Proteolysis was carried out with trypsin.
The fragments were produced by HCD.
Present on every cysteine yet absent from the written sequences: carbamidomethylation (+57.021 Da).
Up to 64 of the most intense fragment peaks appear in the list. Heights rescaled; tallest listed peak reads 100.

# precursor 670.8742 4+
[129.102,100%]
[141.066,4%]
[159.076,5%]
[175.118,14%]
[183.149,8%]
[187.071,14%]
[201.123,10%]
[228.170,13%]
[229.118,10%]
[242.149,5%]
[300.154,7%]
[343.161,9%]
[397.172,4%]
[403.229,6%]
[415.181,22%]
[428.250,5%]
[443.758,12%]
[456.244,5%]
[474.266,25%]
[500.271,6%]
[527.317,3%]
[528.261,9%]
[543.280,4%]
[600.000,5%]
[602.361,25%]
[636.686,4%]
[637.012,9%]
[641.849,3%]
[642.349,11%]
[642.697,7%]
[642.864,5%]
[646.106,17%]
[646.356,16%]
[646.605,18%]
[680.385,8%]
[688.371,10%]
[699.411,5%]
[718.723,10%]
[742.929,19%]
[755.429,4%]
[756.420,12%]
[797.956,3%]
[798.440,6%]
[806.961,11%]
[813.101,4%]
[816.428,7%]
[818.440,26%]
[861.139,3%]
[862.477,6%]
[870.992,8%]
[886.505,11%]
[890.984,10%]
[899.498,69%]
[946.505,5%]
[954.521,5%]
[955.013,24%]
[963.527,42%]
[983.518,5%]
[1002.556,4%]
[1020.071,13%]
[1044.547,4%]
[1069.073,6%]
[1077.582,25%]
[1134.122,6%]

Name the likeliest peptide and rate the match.
VKGEIDIQGQQSLRLENGIKAVER
Estimated confidence: 99%
Also possible: n/a

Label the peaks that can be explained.
- 159.076: int GE-CO
- 175.118: y1
- 187.071: int GE
- 201.123: int SL
- 228.170: b2
- 229.118: int ID
- 242.149: int IQ
- 300.154: int GEI
- 403.229: y3
- 415.181: int GEID
- 428.250: int KGEI
- 443.758: y8++
- 474.266: y4
- 527.317: b5
- 600.000: y16+++
- 602.361: y5
- 637.012: b17+++
- 642.349: b6
- 642.864: y11++
- 646.106: y23++++
- 646.356: y23++++ isotope
- 646.605: y23++++ 2nd isotope
- 680.385: y18+++
- 699.411: y12++
- 718.723: y19+++
- 742.929: y13++
- 755.429: b7
- 756.420: y20+++
- 797.956: y14-H2O++
- 798.440: y14-NH3++
- 806.961: y14++
- 818.440: y22+++
- 861.139: y23+++
- 862.477: y15-NH3++
- 870.992: y15++
- 886.505: y8
- 890.984: y16-NH3++
- 899.498: y16++
- 954.521: y17-H2O++
- 955.013: b17++
- 963.527: y17++
- 983.518: b18++
- 1020.071: y18++
- 1069.073: y19-NH3++
- 1077.582: y19++
- 1134.122: y20++